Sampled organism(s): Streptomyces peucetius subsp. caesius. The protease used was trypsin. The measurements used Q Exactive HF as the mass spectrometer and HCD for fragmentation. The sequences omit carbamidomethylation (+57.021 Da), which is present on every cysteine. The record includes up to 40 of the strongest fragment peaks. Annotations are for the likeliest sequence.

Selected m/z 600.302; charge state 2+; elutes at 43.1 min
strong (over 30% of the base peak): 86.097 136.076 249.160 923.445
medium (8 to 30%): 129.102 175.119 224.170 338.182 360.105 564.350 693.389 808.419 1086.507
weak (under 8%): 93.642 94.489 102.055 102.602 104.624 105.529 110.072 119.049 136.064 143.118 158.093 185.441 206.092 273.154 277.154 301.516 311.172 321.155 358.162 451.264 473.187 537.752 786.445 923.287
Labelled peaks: 136.08 (Imm-Y); 923.45 (y7); 249.16 (a2); 86.10 (Imm-L/I); 808.42 (y6); 693.39 (y5); 1086.51 (y8); 564.35 (y4); 175.12 (y1); 338.18 (y2); 360.11 (internal DDE); 473.19 (internal DDEL); 321.16 (y2-NH3); 277.15 (b2); 451.26 (y3); 102.06 (Imm-E); 358.16 (internal DEL); 158.09 (y1-NH3)
Sequences that fit:
1. LYDDELIYR (prob. 99%)
Modifications: none | Chemical formula: C55H82N12O18 | Calculated monoisotopic mass: 1198.5870 Da | Matched intensity: 82% | Bond coverage: 8 of 8 | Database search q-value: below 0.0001 | Organism: Streptomyces peucetius | Stretches of unproven order: none